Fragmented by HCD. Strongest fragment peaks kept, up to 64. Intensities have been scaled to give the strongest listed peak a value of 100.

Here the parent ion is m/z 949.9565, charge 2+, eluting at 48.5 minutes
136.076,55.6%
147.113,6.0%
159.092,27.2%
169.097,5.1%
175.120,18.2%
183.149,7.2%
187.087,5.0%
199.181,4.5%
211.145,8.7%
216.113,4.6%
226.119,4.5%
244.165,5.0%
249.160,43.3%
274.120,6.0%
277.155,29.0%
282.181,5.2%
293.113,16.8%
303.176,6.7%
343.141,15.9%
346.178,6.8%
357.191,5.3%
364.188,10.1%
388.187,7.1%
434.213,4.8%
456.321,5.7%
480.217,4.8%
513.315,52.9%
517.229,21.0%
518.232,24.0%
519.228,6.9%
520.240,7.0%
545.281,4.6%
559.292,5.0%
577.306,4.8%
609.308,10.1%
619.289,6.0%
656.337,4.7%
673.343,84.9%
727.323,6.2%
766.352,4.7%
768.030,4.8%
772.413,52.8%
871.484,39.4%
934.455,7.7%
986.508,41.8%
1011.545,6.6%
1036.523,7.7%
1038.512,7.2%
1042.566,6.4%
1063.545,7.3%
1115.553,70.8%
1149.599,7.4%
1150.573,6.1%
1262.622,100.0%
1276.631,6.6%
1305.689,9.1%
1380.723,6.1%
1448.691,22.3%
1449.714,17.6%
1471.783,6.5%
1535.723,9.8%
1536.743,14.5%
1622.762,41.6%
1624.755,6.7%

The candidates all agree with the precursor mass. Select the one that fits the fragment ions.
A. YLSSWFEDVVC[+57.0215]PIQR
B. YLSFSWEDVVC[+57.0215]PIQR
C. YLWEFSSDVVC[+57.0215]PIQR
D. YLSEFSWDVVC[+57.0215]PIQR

Choice A, YLSSWFEDVVC[+57.0215]PIQR. b and y ions that find a matching peak: 14 for A, 12 for B, 9 for C and 12 for D.

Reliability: 99%
Fragment ions: imm Y = 136.076, imm W = 159.092, y1 = 175.120, internal PI-CO = 183.149, internal PI = 211.145, a2 = 249.160, internal SW = 274.120, b2 = 277.155, y2 = 303.176, b3-H2O = 346.178, b3 = 364.188, y4 = 513.315, b5-H2O = 619.289, y5 = 673.343, b6-H2O = 766.352, y6 = 772.413, y7 = 871.484, y8 = 986.508, y9 = 1115.553, y10 = 1262.622, y11 = 1448.691, y12 = 1535.723, y13 = 1622.762